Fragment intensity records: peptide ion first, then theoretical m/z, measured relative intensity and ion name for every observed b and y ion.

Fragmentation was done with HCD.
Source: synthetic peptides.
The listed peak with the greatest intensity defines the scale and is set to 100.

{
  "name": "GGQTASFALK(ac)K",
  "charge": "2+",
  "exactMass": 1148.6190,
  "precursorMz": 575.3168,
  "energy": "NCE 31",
  "data": {"115.0502": [20, "b2"],"147.1128": [26, "y1"],"243.1088": [29, "b3"],"317.2183": [57, "y2"],"344.1565": [18, "b4"],"415.1936": [10, "b5"],"430.3024": [28, "y3"],"501.3395": [30, "y4"],"648.4079": [28, "y5"],"735.4399": [100, "y6"],"806.4771": [75, "y7"],"907.5247": [69, "y8"]}
}

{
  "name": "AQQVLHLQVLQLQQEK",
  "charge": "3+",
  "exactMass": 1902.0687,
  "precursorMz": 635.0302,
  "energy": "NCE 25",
  "data": {"147.1128": [3, "y1"],"200.1030": [49, "b2"],"276.1554": [3, "y2"],"323.1819": [1, "y5²⁺"],"328.1616": [10, "b3"],"387.2112": [3, "y6²⁺"],"404.2140": [5, "y3"],"427.2299": [5, "b4"],"443.7533": [6, "y7²⁺"],"459.7614": [13, "b8²⁺"],"493.2875": [1, "y8²⁺"],"509.2956": [14, "b9²⁺"],"532.2725": [10, "y4"],"540.3140": [1, "b5"],"557.3168": [2, "y9²⁺"],"565.8376": [6, "b10²⁺"],"613.8588": [1, "y10²⁺"],"629.8669": [6, "b11²⁺"],"645.3566": [20, "y5"],"677.3729": [2, "b6"],"682.3882": [13, "y11²⁺"],"686.4090": [2, "b12²⁺"],"738.9303": [18, "y12²⁺"],"773.4152": [28, "y6"],"788.4645": [25, "y13²⁺"],"790.4570": [2, "b7"],"852.4938": [100, "y14²⁺"],"886.4993": [18, "y7"],"916.5231": [2, "y15²⁺"],"918.5156": [9, "b8"],"985.5677": [10, "y8"],"1017.5840": [11, "b9"],"1113.6262": [4, "y9"],"1130.6681": [4, "b10"],"1226.7103": [3, "y10"],"1363.7692": [1, "y11"]}
}

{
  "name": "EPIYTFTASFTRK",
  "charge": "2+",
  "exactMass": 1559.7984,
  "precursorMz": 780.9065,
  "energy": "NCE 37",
  "data": {"147.1128": [4, "y1"],"227.1026": [15, "b2"],"303.2139": [5, "y2"],"340.1867": [7, "b3"],"404.2616": [9, "y3"],"479.2613": [4, "y8²⁺"],"503.2500": [5, "b4"],"529.7851": [3, "y9²⁺"],"551.3300": [11, "y4"],"604.2977": [4, "b5"],"611.3168": [3, "y10²⁺"],"638.3621": [30, "y5"],"709.3992": [45, "y6"],"716.3852": [1, "y12²⁺"],"810.4468": [83, "y7"],"957.5153": [93, "y8"],"1058.5629": [100, "y9"],"1221.6262": [71, "y10"],"1334.7103": [16, "y11"]}
}

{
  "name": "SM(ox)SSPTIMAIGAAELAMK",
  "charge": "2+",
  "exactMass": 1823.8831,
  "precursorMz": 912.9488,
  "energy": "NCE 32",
  "data": {"147.1128": [16, "y1"],"235.0747": [86, "b2"],"278.1533": [14, "y2"],"322.1067": [18, "b3"],"349.1904": [23, "y3"],"409.1388": [15, "b4"],"462.2745": [14, "y4"],"591.3171": [16, "y5"],"662.3542": [15, "y6"],"733.3913": [15, "y7"],"790.4128": [89, "y8"],"903.4968": [37, "y9"],"974.5339": [67, "y10"],"1105.5745": [90, "y11"],"1218.6584": [27, "y12"],"1319.7062": [19, "y13"],"1416.7589": [100, "y14"],"1590.8230": [23, "y16"]}
}

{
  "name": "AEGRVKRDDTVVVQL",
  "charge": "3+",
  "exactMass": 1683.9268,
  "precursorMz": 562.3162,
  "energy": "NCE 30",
  "data": {"132.1019": [14, "y1"],"260.1605": [7, "y2"],"359.2289": [2, "y3"],"456.7541": [2, "b8²⁺"],"514.2676": [6, "b9²⁺"],"564.7914": [2, "b10²⁺"],"614.3256": [27, "b11²⁺"],"663.8599": [100, "b12²⁺"],"713.3940": [71, "b13²⁺"],"777.4233": [35, "b14²⁺"]}
}

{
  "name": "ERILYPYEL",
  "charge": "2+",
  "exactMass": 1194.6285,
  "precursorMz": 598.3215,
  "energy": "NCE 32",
  "data": {"132.1019": [13, "y1"],"286.1510": [4, "b2"],"338.1949": [2, "b5²⁺"],"386.7213": [11, "b6²⁺"],"399.2350": [2, "b3"],"424.2078": [2, "y3"],"512.3191": [18, "b4"],"521.2606": [9, "y4"],"675.3824": [100, "b5"],"684.3239": [2, "y5"],"772.4352": [3, "b6"],"935.4985": [39, "b7"],"1064.5411": [17, "b8"]}
}

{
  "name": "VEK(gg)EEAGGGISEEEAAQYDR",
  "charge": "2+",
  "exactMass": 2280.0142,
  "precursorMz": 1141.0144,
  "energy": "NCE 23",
  "data": {"175.1190": [27, "y1"],"290.1459": [18, "y2"],"453.2092": [36, "y3"],"471.2562": [27, "b3"],"581.2678": [37, "y4"],"600.2988": [18, "b4"],"652.3049": [38, "y5"],"723.3420": [28, "y6"],"729.3414": [37, "b5"],"800.3785": [60, "b6"],"852.3846": [24, "y7"],"857.4000": [34, "b7"],"914.4214": [9, "b8"],"971.4429": [10, "b9"],"981.4272": [27, "y8"],"1026.9589": [100, "y18²⁺"],"1084.5270": [90, "b10"],"1091.4802": [26, "y19²⁺"],"1110.4698": [23, "y9"],"1171.5590": [11, "b11"],"1197.5018": [98, "y10"],"1300.6016": [16, "b12"],"1367.6074": [24, "y12"],"1424.6288": [25, "y13"],"1429.6442": [25, "b13"],"1481.6503": [55, "y14"],"1552.6874": [30, "y15"],"1681.7300": [17, "y16"],"1700.7610": [15, "b16"],"1810.7726": [15, "y17"]}
}

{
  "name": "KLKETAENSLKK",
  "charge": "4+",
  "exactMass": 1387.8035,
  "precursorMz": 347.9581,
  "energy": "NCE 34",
  "data": {"147.1128": [71, "y1"],"238.1656": [12, "y4²⁺"],"242.1863": [54, "b2"],"275.2078": [100, "y2"],"295.1870": [8, "y5²⁺"],"359.7083": [8, "y6²⁺"],"388.2918": [42, "y3"],"395.2269": [17, "y7²⁺"],"420.9101": [8, "y11³⁺"],"475.3239": [63, "y4"],"501.2667": [8, "b9²⁺"],"589.3668": [54, "y5"],"718.4094": [42, "y6"],"789.4465": [25, "y7"],"890.4942": [8, "y8"]}
}

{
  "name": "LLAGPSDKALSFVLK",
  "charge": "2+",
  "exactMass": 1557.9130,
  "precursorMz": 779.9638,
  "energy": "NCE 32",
  "data": {"147.1128": [51, "y1"],"227.1754": [65, "b2"],"260.1969": [69, "y2"],"298.2125": [13, "b3"],"355.2340": [7, "b4"],"359.2653": [14, "y3"],"506.3337": [7, "y4"],"527.3006": [3, "b11²⁺"],"554.3240": [3, "y10²⁺"],"593.3657": [14, "y5"],"600.8348": [4, "b12²⁺"],"602.8505": [34, "y11²⁺"],"631.3611": [68, "y12²⁺"],"650.3690": [3, "b13²⁺"],"654.3457": [4, "b7"],"666.8797": [100, "y13²⁺"],"706.4498": [8, "y6"],"723.4218": [25, "y14²⁺"],"777.4869": [15, "y7"],"782.4407": [4, "b8"],"853.4778": [7, "b9"],"905.5818": [11, "y8"],"966.5618": [6, "b10"],"1020.6088": [5, "y9"],"1053.5939": [7, "b11"],"1107.6409": [6, "y10"],"1200.6624": [10, "b12"],"1204.6936": [16, "y11"],"1261.7151": [16, "y12"],"1299.7307": [11, "b13"],"1332.7522": [21, "y13"],"1412.8148": [4, "b14"]}
}

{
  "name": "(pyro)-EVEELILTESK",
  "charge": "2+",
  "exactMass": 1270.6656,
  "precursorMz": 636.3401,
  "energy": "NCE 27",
  "data": {"147.1128": [11, "y1"],"211.1077": [11, "b2"],"234.1448": [15, "y2"],"340.1503": [24, "b3"],"363.1874": [14, "y3"],"464.2351": [48, "y4"],"469.1929": [80, "b4"],"531.2899": [3, "y9²⁺"],"577.3192": [100, "y5"],"582.2770": [54, "b5"],"690.4033": [70, "y6"],"695.3610": [18, "b6"],"803.4873": [32, "y7"],"932.5299": [15, "y8"],"1061.5725": [2, "y9"]}
}

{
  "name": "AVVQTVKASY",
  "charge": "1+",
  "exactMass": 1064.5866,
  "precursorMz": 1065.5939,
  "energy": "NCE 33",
  "data": {"171.1128": [28, "b2"],"270.1812": [30, "b3"],"398.2398": [30, "b4"],"468.2453": [89, "y4"],"499.2875": [76, "b5"],"567.3137": [22, "y5"],"598.3559": [28, "b6"],"668.3614": [14, "y6"],"796.4199": [11, "y7"],"797.4880": [100, "b8"],"884.5200": [37, "b9"],"895.4883": [11, "y8"]}
}